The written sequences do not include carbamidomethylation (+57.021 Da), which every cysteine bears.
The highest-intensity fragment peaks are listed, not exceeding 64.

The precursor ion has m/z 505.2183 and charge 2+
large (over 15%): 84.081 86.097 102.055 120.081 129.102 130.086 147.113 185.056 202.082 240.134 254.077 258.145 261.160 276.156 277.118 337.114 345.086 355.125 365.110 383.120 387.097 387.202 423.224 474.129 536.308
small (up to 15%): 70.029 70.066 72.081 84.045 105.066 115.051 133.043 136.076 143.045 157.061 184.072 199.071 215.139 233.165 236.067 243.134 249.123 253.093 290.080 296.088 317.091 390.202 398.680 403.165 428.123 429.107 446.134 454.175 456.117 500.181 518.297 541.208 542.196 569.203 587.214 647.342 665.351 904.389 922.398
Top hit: SN[Ammonia-loss]CELFEK (prob. 0.75)
Measured neutral mass: 1008.422 Da
Fragment assignments: Imm-E-H2O = 84.045; Imm-K-NH3 = 84.081; Imm-L/I = 86.097; Imm-E = 102.055; Imm-F = 120.081; y1-H2O = 129.102; y1-NH3 = 130.086; Imm-C(cam) = 133.043; y1 = 147.113; a2 = 157.061; b2 = 185.056; internal EL-CO = 215.139; internal LF-CO = 233.165; internal EL = 243.134; internal FE-CO = 249.123; y2-H2O = 258.145; internal LF = 261.160; y2 = 276.156; internal FE = 277.118; internal CE = 290.080; a3 = 317.091; b3 = 345.086; internal N[Ammonia-loss]CE = 387.097; internal ELF = 390.202; internal CEL = 403.165; y3 = 423.224; a4 = 446.134; b4-H2O = 456.117; b4 = 474.129; internal N[Ammonia-loss]CEL = 500.181; y4-H2O = 518.297; y4 = 536.308; b5-H2O = 569.203; b5 = 587.214; y5-H2O = 647.342; y5 = 665.351; y7-H2O = 904.389; y7 = 922.398

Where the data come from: The biological source of the sample is Ursus arctos arctos. The sample: material: blood plasma (EDTA); extract: 50K MWCO filter permeate. Proteins were subjected to digestion with trypsin. These are HCD spectra acquired on Q Exactive HF.